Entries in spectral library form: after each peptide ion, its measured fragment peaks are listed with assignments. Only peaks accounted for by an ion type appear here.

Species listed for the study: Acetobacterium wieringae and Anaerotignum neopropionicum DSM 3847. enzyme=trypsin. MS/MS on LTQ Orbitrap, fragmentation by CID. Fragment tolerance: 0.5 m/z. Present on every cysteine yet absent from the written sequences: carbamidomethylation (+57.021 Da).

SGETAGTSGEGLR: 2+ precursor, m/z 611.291
345.38, 6 (y3)
375.37, 9 (b4)
428.28, 17 (b5-H2O)
446.30, 18 (b5)
474.25, 7 (y4)
531.23, 17 (y5)
586.26, 15 (b7-H2O)
600.36, 3 (y6-H2O)
602.30, 100 (precursor-H2O²⁺)
673.18, 10 (b8-H2O)
691.24, 4 (b8)
719.48, 21 (y7)
758.51, 11 (y8-H2O)
776.41, 87 (y8)
777.50, 15 (y8 iso1)
829.44, 6 (y9-H2O)
847.49, 22 (y9)
848.44, 4 (y9 iso1)
877.33, 6 (b10)
948.61, 23 (y10)
949.43, 3 (y10 iso1)
How sure: 99%

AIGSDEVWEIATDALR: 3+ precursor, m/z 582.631
359.33, 62 (y3)
474.39, 55 (y4)
575.56, 86 (y5)
636.82, 100 (b12²⁺)
672.24, 37 (b7)
752.89, 25 (y13²⁺)
759.65, 71 (y7)
987.40, 71 (b9)
How sure: 99%

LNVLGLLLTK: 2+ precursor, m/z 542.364
211.15, 5 (b2-NH3)
228.12, 27 (b2)
248.25, 3 (y2)
327.14, 31 (b3)
361.30, 5 (y3)
423.27, 8 (b4-NH3)
428.90, 4 (y8²⁺)
440.23, 19 (b4)
474.50, 11 (y4)
497.35, 2 (b5)
533.47, 17 (precursor-H2O²⁺)
587.51, 9 (y5)
588.42, 2 (y5 iso1)
644.37, 100 (y6)
645.39, 4 (y6 iso1)
706.42, 15 (b7-NH3)
723.48, 2 (b7)
757.54, 77 (y7)
758.56, 8 (y7 iso1)
836.58, 5 (b8)
856.56, 48 (y8)
937.41, 3 (b9)
970.72, 2 (y9)
How sure: 99%